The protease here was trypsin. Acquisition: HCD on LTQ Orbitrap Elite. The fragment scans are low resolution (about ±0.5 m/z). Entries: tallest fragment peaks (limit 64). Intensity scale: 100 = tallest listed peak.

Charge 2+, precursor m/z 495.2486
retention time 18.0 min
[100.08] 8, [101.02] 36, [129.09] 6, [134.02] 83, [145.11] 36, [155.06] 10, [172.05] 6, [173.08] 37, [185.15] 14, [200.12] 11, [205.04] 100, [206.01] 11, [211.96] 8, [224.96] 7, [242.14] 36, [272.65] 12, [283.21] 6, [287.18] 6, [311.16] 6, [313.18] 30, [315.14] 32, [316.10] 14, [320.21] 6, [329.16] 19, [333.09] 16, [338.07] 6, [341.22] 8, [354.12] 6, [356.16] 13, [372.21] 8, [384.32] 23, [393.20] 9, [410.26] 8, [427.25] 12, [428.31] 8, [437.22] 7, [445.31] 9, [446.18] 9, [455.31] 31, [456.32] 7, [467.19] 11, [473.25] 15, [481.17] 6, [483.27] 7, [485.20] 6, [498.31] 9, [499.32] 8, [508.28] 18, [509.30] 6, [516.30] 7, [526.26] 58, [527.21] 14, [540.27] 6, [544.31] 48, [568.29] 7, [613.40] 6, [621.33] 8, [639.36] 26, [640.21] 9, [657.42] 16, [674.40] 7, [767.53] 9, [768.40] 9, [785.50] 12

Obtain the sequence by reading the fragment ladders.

Given a precursor m/z of 495.2486 and a charge of 2+, the neutral mass equals 988.483 Da.

From a start of water plus a proton (19.018), the y ions read from the C-terminal end:
y1 134.02: +115.00 = D
y2 205.04: +71.02 = A
y3 333.09: +128.05 = K/Q
y4 446.18: +113.09 = L/I
Delta mass, final y ion to intact peptide (MH+): 543.31 = an open gap

Start at 1.007 (a proton) and follow the b series from the N-terminus:
b2 173.08: +172.07 = possibly A + T, or D + G
b ion 287.18: +114.10 = possibly N, or G + G
b ion 473.25: +186.07 = possibly W, or A + D, or E + G, or S + V
b ion 544.31: +71.06 = A
b ion 657.42: +113.11 = L/I
b ion 785.50: +128.08 = K/Q
Taking water and the last b ion from MH+ leaves 185.98 = possibly W, or A + D, or E + G, or S + V

Reading, N- to C-terminus: [172.07][114.10][186.07]AL(K/Q)AD (unresolved stretches are given as masses). L stands for leucine or isoleucine, which have the same mass.

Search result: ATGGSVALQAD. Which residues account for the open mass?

The gap of 172.07 is AT, calculated 172.085.
The gap of 114.10 is GG, calculated 114.043.
The gap of 186.07 is SV, calculated 186.100.
Peptide mass: 988.483 Da (calculated).

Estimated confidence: 99%
Fragment matches: 134.02 -> y1, 145.11 -> a2, 155.06 -> b2-H2O, 173.08 -> b2, 205.04 -> y2, 287.18 -> b4, 315.14 -> y3-H2O, 333.09 -> y3, 356.16 -> b5-H2O, 446.18 -> y4, 455.31 -> b6-H2O, 456.32 -> b6-H2O isotope, 473.25 -> b6, 516.30 -> a7, 526.26 -> b7-H2O, 527.21 -> b7-H2O isotope, 544.31 -> b7, 639.36 -> b8-H2O, 640.21 -> b8-H2O isotope, 657.42 -> b8, 768.40 -> b9-NH3, 785.50 -> b9